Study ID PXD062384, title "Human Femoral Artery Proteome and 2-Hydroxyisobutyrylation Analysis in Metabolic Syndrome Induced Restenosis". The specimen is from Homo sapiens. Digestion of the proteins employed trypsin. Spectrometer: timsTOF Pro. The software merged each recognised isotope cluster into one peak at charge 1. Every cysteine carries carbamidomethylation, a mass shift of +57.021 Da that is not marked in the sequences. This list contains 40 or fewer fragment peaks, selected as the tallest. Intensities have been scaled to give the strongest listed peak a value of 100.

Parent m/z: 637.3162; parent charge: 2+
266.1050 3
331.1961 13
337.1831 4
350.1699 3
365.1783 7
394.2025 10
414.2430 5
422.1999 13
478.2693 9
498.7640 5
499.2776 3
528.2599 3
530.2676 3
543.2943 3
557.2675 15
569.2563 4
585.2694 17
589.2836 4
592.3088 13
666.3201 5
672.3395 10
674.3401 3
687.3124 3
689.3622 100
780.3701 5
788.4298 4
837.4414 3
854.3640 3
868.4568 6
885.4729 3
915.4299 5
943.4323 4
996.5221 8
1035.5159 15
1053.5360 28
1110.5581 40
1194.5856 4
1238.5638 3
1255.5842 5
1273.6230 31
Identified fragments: y3 = 331.1961, y4 = 478.2693, y9++ = 498.7640, b6 = 585.2694, y5 = 592.3088, y6-NH3 = 672.3395, y6 = 689.3622, y7 = 788.4298, y8-NH3 = 868.4568, y8 = 885.4729, b9 = 943.4323, y9 = 996.5221, y10-H2O = 1035.5159, y10 = 1053.5360, y11 = 1110.5581, p = 1273.6230
Rank 1: YGGQ[Ammonia-loss]PVPNFPSK (70%)